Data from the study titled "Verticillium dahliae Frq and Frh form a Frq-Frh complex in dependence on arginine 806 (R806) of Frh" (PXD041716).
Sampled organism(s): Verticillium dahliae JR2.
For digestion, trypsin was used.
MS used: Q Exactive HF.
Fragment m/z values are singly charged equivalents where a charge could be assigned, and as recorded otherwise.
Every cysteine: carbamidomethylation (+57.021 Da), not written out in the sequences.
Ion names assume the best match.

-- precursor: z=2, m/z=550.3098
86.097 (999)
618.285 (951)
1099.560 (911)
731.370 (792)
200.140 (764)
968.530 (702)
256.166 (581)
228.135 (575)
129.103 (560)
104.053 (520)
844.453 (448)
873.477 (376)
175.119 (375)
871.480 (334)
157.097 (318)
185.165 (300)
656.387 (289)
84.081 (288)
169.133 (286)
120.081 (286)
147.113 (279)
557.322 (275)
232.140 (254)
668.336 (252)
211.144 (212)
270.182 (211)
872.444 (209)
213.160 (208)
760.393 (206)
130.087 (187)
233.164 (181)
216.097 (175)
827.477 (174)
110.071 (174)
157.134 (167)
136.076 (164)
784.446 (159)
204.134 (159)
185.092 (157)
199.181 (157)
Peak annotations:
mz,ion
147.113,y1 +K
204.134,y2 +G
618.285,y6
731.370,y7 +L
844.453,y8 +L
157.097,b2 +VG
256.166,b3 +V
130.087,y1-NH3
129.103,a2
270.182,internal GVL
84.081,imm. K-NH3
86.097,imm. L/I
Assignment: VGVLLGQNDGK (secure, 99%)
Mods: none | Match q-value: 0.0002 | Protein: MPN domain-containing protein (BJF96_g1244, A0A366PLS8) | Residues: 43-53 | Protein's organism: Verticillium dahliae | Cleavage: one end was not made by the enzyme